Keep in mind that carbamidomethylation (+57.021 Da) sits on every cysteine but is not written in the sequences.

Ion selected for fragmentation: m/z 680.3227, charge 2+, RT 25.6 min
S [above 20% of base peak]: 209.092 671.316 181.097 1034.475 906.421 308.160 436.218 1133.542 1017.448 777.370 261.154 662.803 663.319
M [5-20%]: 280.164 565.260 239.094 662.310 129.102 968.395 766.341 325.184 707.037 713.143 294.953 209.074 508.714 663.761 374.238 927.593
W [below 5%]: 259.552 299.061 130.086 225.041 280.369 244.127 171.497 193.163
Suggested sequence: [+42.0106]-SPVQENSSDLNK
Match probability: 0.99
Mods: acetylation on the N-terminus; Calculated monoisotopic mass: 1358.6314 Da; Mass error: -0.4 ppm; Protein match: Claudin domain-containing protein 1 (CLDND1, Q9NY35); Protein positions: 37-48; Neutral mass: 1358.631 Da
Matched peaks:
129.10: y_1-18
130.09: y_1-17
209.09: b_2-18
244.13: y_2-17
261.15: y_2
308.16: b_3-18
325.18: internal PVQ
374.24: y_3
436.22: b_4-18
565.26: b_5-18
663.32: y_6
671.32: precursor-18^2
766.34: b_7-18
777.37: y_7
906.42: y_8
968.40: b_9-18
1017.45: y_9-17
1034.48: y_9
1133.54: y_10

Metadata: Derived from Homo sapiens. Protein digestion was performed with trypsin. Ion dissociation was performed by HCD.